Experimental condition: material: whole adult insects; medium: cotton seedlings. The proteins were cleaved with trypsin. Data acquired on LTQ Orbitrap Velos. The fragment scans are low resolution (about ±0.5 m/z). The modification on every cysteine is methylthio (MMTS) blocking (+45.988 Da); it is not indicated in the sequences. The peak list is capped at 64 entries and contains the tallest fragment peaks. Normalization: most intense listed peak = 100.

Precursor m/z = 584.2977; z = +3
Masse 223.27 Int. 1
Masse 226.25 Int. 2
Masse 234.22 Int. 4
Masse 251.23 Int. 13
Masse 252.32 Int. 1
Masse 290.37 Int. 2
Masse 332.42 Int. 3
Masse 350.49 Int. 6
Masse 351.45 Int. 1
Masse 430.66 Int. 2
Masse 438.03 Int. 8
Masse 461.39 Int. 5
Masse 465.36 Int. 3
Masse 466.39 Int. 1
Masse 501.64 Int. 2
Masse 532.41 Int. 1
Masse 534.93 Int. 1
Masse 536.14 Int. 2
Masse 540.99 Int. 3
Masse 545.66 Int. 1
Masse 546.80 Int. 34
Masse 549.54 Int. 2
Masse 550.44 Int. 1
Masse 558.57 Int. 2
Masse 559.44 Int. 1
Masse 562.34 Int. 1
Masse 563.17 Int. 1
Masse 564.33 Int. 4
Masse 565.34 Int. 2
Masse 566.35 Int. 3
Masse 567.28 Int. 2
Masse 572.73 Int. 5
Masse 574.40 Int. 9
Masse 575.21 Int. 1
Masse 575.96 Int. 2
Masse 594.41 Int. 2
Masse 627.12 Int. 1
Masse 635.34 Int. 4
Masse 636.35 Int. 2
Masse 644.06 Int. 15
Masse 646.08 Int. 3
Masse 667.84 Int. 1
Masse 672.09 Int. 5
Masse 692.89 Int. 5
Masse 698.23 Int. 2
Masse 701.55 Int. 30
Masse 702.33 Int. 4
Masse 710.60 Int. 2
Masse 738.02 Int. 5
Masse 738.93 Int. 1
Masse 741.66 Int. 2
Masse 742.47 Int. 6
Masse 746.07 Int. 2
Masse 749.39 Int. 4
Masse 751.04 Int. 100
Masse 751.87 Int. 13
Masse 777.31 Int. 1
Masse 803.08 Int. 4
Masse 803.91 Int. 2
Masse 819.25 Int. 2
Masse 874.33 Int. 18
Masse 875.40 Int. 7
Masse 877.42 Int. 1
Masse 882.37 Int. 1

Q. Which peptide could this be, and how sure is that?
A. IHVDVANKPSNDEANK
Probability: 99%
Runners-up: n/a

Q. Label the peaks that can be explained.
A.
b2 251.23
y8(2+) 438.03
y4 461.39
b4 465.36
y15(3+) 546.80
b5 564.33
y11(2+) 594.41
b6 635.34
b6 iso1 636.35
y12(2+) 644.06
b12(2+) 646.08
y13(2+) 701.55
b7 749.39
y14(2+) 751.04
b15(2+) 803.08
y8 874.33
y8 iso1 875.40

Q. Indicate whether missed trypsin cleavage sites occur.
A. It has none.

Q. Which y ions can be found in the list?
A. y4, y8, y11, y12, y13, y14 and y15.